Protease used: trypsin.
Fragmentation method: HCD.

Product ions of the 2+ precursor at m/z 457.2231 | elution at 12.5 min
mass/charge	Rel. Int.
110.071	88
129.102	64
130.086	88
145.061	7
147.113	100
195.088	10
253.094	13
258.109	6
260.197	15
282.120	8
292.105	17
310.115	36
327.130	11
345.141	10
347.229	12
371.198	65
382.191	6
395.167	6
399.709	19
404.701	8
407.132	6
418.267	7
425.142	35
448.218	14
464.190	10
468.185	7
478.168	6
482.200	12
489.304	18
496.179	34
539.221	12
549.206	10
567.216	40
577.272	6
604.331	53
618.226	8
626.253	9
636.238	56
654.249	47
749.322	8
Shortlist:
#1 DGHDAASIK [99%]
Formula: C37H60N12O15; Precursor mass error: +1.7 ppm; Share of listed intensity explained: 94%; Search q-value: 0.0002; Neutral mass: 912.432 Da; Order not shown by the fragments: none
Identified fragments:
  110.071 imm H
  129.102 y1-H2O
  130.086 y1-NH3
  145.061 a2
  147.113 y1
  195.088 internal-GH
  253.094 internal-HD
  258.109 internal-DAA
  260.197 y2
  282.120 a3
  292.105 b3-H2O
  310.115 b3
  345.141 internal-DAAS
  347.229 y3
  371.198 y7²⁺
  395.167 internal-HDAA
  399.709 y8²⁺
  407.132 b4-H2O
  418.267 y4
  425.142 b4
  448.218 prec-H2O²⁺
  468.185 a5
  478.168 b5-H2O
  489.304 y5
  496.179 b5
  539.221 a6
  549.206 b6-H2O
  567.216 b6
  604.331 y6
  626.253 a7
  636.238 b7-H2O
  654.249 b7
  749.322 b8-H2O